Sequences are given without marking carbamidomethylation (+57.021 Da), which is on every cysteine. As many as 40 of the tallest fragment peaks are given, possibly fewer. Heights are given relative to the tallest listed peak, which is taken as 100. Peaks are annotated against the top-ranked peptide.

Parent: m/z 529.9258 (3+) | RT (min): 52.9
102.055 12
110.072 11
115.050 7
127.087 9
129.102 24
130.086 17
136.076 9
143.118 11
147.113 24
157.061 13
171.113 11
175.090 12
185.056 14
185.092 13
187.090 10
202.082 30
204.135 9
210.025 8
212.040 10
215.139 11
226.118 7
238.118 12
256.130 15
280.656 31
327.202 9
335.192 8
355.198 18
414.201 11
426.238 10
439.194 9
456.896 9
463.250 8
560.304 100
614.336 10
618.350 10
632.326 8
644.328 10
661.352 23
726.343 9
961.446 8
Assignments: 560.304 y6+; 280.656 y6++; 202.082 b2+; 147.113 y1+; 129.102 y1-H2O+; 661.352 y7+; 355.198 internal-PSAV; 130.086 y1-NH3+; 256.130 internal-PSA; 185.056 b2-NH3+; 185.092 internal-PS; 238.118 internal-PSA-H2O; 102.055 Imm-E; 143.118 internal-AV-CO; 414.201 internal-PGAST; 171.113 internal-AV; 426.238 internal-PSAVA; 644.328 y7-NH3+; 439.194 b5-H2O+; 463.250 y5+; 335.192 y3+; 226.118 internal-PGA
Leading candidate: SNPSAVAGNETPGASTK
Certainty: strong
Alternatives: -
Modifications: none
Chemical formula: C64H106N20O27
Matched intensity: 71%
Cleavages seen: 6 of 16
Species: Homo sapiens
Order not shown by the fragments: S1-N2, P3-E10, G13-A14, S15-T16

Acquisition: The sample is from Homo sapiens. Sample details: material: colorectal tissue, microdissected cells (FFPE); clinical group: normal mucosa. The digest was prepared with trypsin. Fragmentation = HCD.